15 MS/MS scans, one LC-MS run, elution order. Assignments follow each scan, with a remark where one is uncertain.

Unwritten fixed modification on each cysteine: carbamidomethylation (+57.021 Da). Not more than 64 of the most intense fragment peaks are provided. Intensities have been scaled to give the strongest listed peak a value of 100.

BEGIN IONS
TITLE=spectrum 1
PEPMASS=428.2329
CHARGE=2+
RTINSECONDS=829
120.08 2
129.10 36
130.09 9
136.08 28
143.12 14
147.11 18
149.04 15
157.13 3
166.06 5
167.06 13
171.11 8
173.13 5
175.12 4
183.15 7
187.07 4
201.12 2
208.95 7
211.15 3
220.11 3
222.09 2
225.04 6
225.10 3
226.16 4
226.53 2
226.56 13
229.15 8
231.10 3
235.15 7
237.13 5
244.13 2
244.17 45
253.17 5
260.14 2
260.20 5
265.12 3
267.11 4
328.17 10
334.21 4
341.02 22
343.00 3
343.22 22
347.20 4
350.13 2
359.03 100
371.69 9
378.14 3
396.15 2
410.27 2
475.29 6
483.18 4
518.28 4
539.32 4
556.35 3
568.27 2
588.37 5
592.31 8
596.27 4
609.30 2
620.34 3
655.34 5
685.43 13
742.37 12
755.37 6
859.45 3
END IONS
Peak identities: 129.10 y1-H2O, 130.09 y1-NH3, 147.11 y1, 173.13 a2, 201.12 b2, 260.20 y2, 328.17 y5(2+), 371.69 y6(2+), 518.28 y4, 568.27 a5, 596.27 b5, 655.34 y5, 742.37 y6
Candidate peptides:
1. ISHEELK	low
2. LSHEELK	low

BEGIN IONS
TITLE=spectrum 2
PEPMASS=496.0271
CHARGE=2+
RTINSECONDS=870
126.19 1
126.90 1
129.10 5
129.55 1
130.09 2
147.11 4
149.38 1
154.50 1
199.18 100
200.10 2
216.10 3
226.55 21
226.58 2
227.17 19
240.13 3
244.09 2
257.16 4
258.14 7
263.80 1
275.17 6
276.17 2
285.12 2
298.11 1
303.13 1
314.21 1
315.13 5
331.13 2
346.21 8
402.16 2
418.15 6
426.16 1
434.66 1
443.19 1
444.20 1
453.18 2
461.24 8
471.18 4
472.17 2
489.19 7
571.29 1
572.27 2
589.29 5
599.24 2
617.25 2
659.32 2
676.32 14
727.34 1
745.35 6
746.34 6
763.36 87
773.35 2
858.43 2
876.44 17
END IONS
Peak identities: -
Candidate peptides: no confident match
Seems to contain ions of: IISSQDAQK, 2+, precursor 495.27. Ions: 147.11 y1, 227.17 b2, 275.17 y2, 314.21 b3, 346.21 y3, 461.24 y4, 589.29 y5, 763.36 y7, 876.44 y8

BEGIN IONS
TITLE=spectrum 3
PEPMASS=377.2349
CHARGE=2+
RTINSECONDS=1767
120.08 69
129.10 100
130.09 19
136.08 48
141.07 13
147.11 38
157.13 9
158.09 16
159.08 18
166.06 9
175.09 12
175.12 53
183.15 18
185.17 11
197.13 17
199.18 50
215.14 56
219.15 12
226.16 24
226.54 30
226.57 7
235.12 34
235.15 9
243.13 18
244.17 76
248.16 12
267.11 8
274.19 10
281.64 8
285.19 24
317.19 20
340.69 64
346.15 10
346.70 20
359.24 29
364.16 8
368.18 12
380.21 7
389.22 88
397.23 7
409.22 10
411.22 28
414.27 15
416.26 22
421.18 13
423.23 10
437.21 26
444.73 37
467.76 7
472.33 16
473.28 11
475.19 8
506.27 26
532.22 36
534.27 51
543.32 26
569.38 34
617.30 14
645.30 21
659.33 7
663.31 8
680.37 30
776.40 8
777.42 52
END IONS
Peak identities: -
Candidate peptides: not identified
Seems to contain ions of: IIEPHEGLPK, 3+, precursor 378.22. Ions: 147.11 y1, 244.17 y2, 414.27 y4, 543.32 y5, 680.37 y6, 776.40 b7, 777.42 y7

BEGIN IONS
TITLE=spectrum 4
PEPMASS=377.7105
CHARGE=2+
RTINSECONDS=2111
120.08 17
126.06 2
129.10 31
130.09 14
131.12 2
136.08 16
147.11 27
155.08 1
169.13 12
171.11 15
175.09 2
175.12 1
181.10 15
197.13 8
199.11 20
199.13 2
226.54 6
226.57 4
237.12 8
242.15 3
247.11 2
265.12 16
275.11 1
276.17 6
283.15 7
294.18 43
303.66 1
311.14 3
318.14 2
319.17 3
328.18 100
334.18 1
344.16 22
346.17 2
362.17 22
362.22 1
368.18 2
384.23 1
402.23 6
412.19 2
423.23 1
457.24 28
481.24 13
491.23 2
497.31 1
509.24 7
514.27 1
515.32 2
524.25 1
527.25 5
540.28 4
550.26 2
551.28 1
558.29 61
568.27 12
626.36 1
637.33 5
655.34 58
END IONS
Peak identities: -
Candidate peptides: no reliable match

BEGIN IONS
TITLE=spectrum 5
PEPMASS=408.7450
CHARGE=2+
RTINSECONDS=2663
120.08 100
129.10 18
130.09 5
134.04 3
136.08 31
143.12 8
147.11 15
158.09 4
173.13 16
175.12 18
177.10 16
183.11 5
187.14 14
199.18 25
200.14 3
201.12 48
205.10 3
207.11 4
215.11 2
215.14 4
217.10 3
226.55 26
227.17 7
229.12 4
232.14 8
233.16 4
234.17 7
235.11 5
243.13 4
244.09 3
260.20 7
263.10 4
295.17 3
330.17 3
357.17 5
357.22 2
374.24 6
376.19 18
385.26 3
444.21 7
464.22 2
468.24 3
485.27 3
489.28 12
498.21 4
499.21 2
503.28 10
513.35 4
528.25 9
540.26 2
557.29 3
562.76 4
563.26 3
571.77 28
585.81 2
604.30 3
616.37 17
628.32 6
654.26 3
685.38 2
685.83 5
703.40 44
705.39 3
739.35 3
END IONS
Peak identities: 129.10 y1-H2O, 130.09 y1-NH3, 147.11 y1, 173.13 a2, 183.11 b2-H2O, 201.12 b2, 260.20 y2, 330.17 SIE internal, 357.17 IEN internal, 374.24 y3, 444.21 SIEN internal, 485.27 y4-H2O, 503.28 y4, 557.29 b5, 616.37 y5, 703.40 y6
Candidate peptides:
1. ISIENLK	fairly high
2. LSLENLK	very low

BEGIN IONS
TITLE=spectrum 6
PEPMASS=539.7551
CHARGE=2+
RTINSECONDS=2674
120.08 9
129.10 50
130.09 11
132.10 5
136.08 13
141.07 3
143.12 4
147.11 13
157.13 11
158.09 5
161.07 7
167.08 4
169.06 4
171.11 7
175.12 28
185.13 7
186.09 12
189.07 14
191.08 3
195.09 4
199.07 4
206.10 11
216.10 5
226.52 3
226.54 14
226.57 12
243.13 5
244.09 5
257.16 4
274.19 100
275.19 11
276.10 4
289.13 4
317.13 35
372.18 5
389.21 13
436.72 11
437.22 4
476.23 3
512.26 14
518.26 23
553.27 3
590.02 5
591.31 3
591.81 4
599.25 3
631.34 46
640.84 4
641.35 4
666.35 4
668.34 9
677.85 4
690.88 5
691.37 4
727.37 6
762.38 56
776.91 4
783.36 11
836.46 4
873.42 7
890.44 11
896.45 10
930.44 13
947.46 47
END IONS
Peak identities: -
Candidate peptides: no reliable match

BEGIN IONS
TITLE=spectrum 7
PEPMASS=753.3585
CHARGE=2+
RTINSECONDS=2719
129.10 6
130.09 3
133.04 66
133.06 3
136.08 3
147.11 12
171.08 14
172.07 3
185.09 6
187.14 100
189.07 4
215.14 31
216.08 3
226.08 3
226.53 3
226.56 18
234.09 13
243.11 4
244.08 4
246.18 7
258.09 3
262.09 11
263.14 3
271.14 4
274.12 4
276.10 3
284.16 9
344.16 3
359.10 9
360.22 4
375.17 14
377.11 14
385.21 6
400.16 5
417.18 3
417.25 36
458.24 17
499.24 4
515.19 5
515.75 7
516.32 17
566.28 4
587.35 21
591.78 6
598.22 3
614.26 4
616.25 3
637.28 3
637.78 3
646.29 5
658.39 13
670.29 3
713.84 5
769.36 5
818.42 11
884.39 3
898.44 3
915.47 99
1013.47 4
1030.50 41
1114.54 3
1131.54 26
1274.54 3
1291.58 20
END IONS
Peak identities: -
Candidate peptides: no reliable match

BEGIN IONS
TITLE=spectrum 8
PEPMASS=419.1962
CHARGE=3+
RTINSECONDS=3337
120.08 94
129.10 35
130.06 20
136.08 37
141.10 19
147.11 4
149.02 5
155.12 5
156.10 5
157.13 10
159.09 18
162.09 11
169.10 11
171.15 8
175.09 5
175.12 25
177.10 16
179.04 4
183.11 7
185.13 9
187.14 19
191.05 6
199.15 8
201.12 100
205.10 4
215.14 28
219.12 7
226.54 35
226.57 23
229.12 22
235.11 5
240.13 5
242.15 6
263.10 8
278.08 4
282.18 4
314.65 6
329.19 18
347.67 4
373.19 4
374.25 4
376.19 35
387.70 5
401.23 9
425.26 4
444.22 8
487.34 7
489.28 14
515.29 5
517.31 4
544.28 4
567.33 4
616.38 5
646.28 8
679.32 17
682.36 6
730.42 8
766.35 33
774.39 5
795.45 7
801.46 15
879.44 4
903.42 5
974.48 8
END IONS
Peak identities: -
Candidate peptides: not identified

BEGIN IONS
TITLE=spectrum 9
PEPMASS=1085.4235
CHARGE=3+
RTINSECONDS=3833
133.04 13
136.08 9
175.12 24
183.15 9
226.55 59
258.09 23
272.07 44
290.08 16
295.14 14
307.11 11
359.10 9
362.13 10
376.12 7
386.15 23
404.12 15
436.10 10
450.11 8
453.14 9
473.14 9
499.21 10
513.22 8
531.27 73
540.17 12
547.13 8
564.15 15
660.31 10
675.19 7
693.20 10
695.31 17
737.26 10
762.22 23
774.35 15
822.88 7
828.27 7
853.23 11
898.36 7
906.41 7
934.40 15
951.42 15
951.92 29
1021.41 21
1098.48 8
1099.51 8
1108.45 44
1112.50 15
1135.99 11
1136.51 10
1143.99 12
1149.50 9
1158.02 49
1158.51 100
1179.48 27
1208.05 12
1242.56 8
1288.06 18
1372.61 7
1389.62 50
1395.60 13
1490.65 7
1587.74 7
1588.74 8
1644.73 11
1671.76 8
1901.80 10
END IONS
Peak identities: -
Candidate peptides: unassigned

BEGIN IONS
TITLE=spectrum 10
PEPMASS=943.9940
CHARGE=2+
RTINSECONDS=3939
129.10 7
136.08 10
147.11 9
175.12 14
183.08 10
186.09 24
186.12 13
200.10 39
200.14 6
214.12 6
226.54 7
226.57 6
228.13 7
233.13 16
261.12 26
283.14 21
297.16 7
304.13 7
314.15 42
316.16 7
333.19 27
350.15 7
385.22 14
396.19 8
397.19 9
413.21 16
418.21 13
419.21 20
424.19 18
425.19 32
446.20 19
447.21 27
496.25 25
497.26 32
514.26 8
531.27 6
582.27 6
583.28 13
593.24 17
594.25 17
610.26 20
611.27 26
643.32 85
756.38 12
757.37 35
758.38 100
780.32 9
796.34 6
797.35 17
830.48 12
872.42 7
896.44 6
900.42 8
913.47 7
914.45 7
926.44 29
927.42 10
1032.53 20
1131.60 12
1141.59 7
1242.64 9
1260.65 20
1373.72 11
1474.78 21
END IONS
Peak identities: -
Candidate peptides: unknown

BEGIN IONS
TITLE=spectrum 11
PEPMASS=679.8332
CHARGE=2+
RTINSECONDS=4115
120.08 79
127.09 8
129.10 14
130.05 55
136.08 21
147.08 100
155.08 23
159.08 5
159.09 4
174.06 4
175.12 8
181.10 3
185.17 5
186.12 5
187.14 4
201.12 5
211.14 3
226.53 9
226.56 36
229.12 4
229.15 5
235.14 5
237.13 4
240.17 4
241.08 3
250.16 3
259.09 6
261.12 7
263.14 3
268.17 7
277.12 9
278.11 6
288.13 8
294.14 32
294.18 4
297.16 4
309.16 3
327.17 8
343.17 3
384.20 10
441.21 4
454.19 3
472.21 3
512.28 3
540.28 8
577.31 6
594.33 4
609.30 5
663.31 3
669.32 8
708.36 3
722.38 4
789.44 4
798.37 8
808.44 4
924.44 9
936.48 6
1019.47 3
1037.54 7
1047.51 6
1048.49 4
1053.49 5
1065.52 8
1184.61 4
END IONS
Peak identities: -
Candidate peptides: unidentified

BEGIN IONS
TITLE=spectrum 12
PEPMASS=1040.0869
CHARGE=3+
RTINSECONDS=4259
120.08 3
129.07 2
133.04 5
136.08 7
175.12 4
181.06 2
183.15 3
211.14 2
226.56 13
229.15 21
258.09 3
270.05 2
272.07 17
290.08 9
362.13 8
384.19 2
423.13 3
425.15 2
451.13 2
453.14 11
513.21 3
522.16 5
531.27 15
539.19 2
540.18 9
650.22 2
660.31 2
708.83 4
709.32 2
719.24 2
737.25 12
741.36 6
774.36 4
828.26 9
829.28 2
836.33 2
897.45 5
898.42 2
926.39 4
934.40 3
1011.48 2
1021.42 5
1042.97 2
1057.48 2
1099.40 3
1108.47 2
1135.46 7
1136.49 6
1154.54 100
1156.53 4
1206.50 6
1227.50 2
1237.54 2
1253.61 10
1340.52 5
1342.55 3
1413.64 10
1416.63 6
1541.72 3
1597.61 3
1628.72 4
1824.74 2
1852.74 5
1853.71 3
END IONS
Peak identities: -
Candidate peptides: no peptide assigned

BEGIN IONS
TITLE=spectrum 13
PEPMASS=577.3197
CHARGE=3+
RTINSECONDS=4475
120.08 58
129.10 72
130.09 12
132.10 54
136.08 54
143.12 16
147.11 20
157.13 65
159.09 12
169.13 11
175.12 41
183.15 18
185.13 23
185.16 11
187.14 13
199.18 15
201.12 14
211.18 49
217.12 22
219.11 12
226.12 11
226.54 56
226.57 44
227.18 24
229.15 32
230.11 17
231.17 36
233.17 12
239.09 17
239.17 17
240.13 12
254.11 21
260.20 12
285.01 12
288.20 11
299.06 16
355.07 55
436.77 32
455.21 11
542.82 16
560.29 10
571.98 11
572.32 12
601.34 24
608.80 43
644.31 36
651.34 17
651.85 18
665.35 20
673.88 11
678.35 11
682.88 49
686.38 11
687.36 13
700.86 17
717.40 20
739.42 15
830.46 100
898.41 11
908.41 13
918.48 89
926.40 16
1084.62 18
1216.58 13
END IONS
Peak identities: -
Candidate peptides: unidentified

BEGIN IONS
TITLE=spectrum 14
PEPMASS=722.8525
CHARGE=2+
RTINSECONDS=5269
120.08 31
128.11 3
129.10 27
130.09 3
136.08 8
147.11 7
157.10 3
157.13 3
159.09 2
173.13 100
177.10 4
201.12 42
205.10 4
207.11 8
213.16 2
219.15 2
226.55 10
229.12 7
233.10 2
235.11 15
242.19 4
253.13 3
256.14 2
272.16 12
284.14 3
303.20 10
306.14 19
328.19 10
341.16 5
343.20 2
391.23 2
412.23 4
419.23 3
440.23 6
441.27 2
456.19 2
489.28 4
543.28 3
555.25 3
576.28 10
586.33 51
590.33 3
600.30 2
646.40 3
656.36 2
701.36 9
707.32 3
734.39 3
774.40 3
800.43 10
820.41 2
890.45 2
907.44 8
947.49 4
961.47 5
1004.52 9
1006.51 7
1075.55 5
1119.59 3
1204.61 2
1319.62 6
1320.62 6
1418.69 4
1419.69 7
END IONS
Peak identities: -
Candidate peptides: not identified
Seems to contain ions of: SIAYAIKVDEAGFVDPWGVK, 3+, precursor 722.38. Ions: 147.11 y1, 201.12 b2, 272.16 b3, 303.20 y3, 489.28 y4, 586.33 y5, 701.36 y6, 800.43 y7, 1004.52 y9, 1075.55 y10, 1204.61 y11, 1319.62 y12, 1418.69 y13

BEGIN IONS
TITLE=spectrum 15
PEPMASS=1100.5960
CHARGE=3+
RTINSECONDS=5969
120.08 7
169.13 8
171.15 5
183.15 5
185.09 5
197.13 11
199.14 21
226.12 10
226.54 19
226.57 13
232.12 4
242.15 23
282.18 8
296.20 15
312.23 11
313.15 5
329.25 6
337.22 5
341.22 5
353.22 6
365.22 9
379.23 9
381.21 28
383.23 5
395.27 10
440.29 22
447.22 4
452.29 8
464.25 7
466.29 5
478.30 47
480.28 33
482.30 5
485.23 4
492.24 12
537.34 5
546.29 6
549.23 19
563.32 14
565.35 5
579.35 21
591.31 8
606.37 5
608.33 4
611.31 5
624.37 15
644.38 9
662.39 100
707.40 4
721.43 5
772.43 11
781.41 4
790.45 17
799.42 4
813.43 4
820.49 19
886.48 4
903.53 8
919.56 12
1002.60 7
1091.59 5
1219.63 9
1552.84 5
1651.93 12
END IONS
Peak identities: -
Candidate peptides: not identified

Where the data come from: Taxon: Fervidobacterium pennivorans DSM 9078. Recorded for this sample: strain: DSM 9078; genome: CP003260. Proteolytic enzyme: trypsin. The experiment used Orbitrap Exploris 480 as its mass spectrometer.